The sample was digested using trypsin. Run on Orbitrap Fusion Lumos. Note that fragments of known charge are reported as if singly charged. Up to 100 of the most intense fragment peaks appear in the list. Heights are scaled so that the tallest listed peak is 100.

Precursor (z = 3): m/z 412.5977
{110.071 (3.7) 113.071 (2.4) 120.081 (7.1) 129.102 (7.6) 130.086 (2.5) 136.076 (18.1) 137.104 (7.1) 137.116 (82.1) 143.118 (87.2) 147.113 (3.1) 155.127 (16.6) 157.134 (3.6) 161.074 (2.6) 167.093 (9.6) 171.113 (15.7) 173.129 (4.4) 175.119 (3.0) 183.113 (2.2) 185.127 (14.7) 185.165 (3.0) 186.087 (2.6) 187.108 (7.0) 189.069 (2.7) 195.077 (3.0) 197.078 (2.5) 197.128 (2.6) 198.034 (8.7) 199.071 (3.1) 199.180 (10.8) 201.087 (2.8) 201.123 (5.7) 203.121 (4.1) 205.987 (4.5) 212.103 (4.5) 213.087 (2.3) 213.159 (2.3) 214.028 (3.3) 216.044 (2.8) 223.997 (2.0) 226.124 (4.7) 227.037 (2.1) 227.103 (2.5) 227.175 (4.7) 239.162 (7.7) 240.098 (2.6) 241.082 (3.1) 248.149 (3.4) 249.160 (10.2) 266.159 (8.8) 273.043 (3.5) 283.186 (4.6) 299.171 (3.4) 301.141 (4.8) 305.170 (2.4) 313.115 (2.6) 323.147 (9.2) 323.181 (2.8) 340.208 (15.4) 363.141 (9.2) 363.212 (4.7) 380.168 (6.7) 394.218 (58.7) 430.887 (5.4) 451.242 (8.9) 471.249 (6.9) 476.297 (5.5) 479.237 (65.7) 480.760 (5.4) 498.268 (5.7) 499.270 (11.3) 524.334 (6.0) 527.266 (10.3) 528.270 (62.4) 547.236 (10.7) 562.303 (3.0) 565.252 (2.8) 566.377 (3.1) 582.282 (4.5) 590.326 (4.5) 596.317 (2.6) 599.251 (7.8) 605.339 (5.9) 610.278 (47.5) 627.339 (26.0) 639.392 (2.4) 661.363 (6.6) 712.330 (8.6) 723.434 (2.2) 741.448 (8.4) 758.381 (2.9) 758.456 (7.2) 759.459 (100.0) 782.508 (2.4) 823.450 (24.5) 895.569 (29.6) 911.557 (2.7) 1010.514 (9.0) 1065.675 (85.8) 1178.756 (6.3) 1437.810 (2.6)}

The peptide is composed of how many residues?
Residues: 11.

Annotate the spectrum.
155.127	y1
759.459	y6
895.569	y7
1065.675	y9
1178.756	y10
171.113	b2
137.116	y1-18
266.159	y2-18
741.448	y6-18
524.334	y9-18^2
143.118	a2
363.212	internal K(+8)PE
476.297	internal LK(+8)PE
605.339	internal PEK(+8)LE

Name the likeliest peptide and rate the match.
1. GLGLK(+8)PEK(+8)LEK(+8): 0.95

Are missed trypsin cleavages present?
Zero.